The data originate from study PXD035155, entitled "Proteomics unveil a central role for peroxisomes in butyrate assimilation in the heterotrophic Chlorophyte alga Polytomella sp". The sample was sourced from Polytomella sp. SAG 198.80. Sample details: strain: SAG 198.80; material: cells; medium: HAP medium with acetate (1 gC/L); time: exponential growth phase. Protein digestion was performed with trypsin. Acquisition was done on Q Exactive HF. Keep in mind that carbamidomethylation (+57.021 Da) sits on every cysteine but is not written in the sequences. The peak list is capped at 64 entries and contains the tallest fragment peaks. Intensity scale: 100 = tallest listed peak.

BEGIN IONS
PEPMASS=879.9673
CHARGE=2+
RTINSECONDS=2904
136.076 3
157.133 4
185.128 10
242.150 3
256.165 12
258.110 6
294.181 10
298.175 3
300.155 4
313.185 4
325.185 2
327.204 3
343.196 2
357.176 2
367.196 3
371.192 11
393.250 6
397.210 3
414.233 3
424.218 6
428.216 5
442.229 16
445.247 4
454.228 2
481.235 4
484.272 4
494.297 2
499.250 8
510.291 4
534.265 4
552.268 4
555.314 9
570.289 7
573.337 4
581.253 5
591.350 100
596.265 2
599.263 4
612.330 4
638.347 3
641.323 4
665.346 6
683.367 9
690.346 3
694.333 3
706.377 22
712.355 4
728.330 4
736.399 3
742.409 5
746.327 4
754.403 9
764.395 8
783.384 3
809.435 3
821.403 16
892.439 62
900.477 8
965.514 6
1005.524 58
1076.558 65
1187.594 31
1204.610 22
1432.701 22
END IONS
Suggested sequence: ALAADLQAIADDPTVFK
Posterior probability: 0.99
PTMs: none
Theoretical neutral mass: 1757.9200 Da
Precursor error: +0.0 ppm
Matched intensity: 78%
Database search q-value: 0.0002
From protein: Uncharacterized protein (PPAR00522_LOCUS15349, A0A7S0VA47)
Location: 381-397
Measured neutral mass: 1757.920 Da
Order not fixed by the main ion series: A1-L2, F16-K17
Fragment ions:
591.350,y5
1076.558,y10
892.439,y8
1005.524,y9
1187.594,y11-NH3
1204.610,y11
706.377,y6
442.229,b5
821.403,y7
256.165,b3
371.192,internal-LAAD
185.128,b2
294.181,y2
683.367,b7
754.403,b8
555.314,b6
258.110,internal-AAD
424.218,b5-H2O
393.250,y3
428.216,internal-ADLQ
157.133,a2
300.155,internal-ADL
573.337,y5-H2O
445.247,internal-PTVF
313.185,internal-LQA
298.175,internal-PTV
327.204,b4
736.399,b8-H2O
414.233,a5
242.150,internal-LQ
357.176,internal-DLQ
494.297,y4